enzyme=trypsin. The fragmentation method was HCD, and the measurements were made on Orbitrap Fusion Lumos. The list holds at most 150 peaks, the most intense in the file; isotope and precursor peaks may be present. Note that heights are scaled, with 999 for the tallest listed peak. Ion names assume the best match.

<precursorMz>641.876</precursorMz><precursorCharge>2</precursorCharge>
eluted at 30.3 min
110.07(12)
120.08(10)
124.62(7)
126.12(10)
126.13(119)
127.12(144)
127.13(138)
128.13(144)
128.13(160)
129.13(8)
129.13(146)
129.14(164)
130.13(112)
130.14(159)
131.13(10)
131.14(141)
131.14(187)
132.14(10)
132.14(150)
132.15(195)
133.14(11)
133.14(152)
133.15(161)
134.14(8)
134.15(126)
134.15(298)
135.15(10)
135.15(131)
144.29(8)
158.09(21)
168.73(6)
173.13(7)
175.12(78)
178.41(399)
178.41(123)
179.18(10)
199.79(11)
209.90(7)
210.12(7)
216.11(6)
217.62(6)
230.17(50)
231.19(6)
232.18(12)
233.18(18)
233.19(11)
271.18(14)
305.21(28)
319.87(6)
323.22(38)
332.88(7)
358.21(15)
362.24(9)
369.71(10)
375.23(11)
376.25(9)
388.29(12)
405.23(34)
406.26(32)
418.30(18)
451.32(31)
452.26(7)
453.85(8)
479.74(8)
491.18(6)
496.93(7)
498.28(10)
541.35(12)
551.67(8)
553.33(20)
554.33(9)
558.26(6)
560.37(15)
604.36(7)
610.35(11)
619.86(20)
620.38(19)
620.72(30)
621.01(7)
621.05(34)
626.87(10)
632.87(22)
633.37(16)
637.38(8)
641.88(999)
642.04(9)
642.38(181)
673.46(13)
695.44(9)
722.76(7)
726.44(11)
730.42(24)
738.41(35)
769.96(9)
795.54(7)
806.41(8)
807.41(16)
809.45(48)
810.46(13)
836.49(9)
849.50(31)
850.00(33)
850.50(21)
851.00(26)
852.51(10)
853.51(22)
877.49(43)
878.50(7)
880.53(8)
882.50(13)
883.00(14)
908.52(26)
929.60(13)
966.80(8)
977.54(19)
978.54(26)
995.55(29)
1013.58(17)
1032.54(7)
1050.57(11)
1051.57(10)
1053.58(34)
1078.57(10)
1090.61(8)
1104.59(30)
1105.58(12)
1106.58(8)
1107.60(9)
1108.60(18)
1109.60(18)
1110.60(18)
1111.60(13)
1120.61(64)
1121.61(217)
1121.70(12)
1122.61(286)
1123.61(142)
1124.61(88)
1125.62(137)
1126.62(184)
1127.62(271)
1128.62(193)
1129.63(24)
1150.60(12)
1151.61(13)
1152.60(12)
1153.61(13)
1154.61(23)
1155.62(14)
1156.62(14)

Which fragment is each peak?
{"175.12": "y1", "375.23": "y3", "730.42": "y7", "877.49": "y8", "406.26": "b1", "553.33": "b2", "610.35": "b3", "738.41": "b4", "809.45": "b5", "908.52": "b6", "995.55": "b7", "158.09": "y1-NH3", "271.18": "y2-NH3", "358.21": "y3-NH3", "977.54": "b7-H2O", "1090.61": "b8-H2O", "632.87": "precursor-H2O²⁺", "641.88": "precursor²⁺", "120.08": "imm F", "305.21": "whole tag", "126.12": "tag reporter", "126.13": "tag reporter", "127.12": "tag reporter", "127.13": "tag reporter", "128.13": "tag reporter", "128.13": "tag reporter", "129.13": "tag reporter", "129.13": "tag reporter", "129.14": "tag reporter", "130.13": "tag reporter", "130.14": "tag reporter", "131.13": "tag reporter", "131.14": "tag reporter", "131.14": "tag reporter", "132.14": "tag reporter", "132.14": "tag reporter", "132.15": "tag reporter", "133.14": "tag reporter", "133.14": "tag reporter", "133.15": "tag reporter", "134.14": "tag reporter", "134.15": "tag reporter", "134.15": "tag reporter", "135.15": "tag reporter", "135.15": "tag reporter", "554.33": "b2 isotope", "633.37": "precursor-H2O²⁺ isotope", "642.38": "precursor²⁺ isotope", "810.46": "b5 isotope", "878.50": "y8 isotope"}

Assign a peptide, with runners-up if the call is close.
(+304.21)-TFGQAVSLR
How sure: 0.99

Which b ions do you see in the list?
b1, b2, b3, b4, b5, b6 and b7.

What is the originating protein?
Zinc finger protein 576 (ZNF576, Q9H609), residues 120 to 128.